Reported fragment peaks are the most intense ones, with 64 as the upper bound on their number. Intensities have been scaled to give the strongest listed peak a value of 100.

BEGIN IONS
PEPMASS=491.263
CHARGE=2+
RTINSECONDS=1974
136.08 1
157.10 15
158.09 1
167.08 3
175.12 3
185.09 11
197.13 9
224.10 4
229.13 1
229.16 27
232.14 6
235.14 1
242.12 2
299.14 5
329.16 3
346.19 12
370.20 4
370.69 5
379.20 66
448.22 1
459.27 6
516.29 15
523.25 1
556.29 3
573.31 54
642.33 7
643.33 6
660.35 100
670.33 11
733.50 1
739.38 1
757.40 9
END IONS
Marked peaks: 660.35 y7; 379.20 y8^2+; 573.31 y6; 157.10 int(PS-28); 516.29 y5; 346.19 y3; 185.09 int(PS); 197.13 a2; 757.40 y8; 642.33 y7-18; 459.27 y4; 232.14 y2; 299.14 int(PSGG); 370.69 y8-17^2+; 224.10 int(PSG-18); 370.20 y8-18^2+; 175.12 y1; 329.16 y3-17; 556.29 y6-17; 167.08 int(PS-18); 242.12 int(PSG); 448.22 b5-18; 158.09 y1-17; 523.25 b6; 739.38 y8-18
Assignment: (-17.03)-QLPSGGLNGR
How sure: 99%
Mods: cyclisation to pyroglutamate on the N-terminus; Elemental formula: C41H68N14O14; Protein: Geranylgeranyl transferase type-2 subunit beta (RABGGTB, P53611)

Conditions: Taxon: Homo sapiens. The digest was prepared with trypsin. Peptide fragmentation: HCD.